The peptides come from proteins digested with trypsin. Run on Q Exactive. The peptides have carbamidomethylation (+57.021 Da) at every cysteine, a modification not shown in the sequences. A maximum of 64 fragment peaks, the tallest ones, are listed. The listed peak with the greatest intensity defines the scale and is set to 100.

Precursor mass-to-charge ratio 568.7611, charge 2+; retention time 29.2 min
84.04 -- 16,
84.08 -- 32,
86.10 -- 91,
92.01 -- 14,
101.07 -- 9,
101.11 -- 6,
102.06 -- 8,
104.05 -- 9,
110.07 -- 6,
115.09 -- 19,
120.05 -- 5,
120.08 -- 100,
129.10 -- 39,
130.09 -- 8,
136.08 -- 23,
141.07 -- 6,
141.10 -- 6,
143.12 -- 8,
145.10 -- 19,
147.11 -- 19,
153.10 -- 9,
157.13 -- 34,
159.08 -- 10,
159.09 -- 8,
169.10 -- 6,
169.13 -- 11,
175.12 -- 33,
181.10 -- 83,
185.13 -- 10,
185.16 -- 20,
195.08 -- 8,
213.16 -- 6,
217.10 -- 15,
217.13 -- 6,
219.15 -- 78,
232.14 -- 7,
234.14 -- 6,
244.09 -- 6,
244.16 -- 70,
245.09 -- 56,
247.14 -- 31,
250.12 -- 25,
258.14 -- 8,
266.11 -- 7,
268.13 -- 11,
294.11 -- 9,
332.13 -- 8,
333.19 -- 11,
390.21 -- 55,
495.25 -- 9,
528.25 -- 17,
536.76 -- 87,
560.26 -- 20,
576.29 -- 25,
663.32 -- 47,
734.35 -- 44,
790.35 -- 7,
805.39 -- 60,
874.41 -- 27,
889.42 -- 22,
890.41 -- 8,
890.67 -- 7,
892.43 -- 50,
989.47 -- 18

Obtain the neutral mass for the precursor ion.
The neutral mass is 1135.508 Da, from (m/z − 1.00728) × 2.

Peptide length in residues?
11 residues in total.

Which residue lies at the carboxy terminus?
Arginine [R].

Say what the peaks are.
m/z 536.76: precursor-CH4SO++
m/z 181.10: b2-CH4SO
m/z 805.39: y8
m/z 245.09: b2
m/z 390.21: y4
m/z 892.43: y9
m/z 663.32: y6
m/z 734.35: y7
m/z 175.12: y1
m/z 874.41: y9-H2O
m/z 576.29: y5
m/z 989.47: y10
m/z 217.10: a2
m/z 268.13: b3-CH4SO
m/z 333.19: y3
m/z 104.05: Imm-M
m/z 495.25: y10++
m/z 159.09: Imm-W
m/z 332.13: b3
m/z 232.14: y2
m/z 120.05: a1

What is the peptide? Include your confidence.
- M(ox)PSAASWGTGR (prob. 0.99)

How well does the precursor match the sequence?
The error is -0.3 ppm relative to the theoretical m/z of 568.7613.

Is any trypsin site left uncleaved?
No missed sites.

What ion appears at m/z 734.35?
The ion observed at m/z 734.35 is y7. It represents the last 7 residues (ASWGTGR), charge 1+.

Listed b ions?
b2 and b3.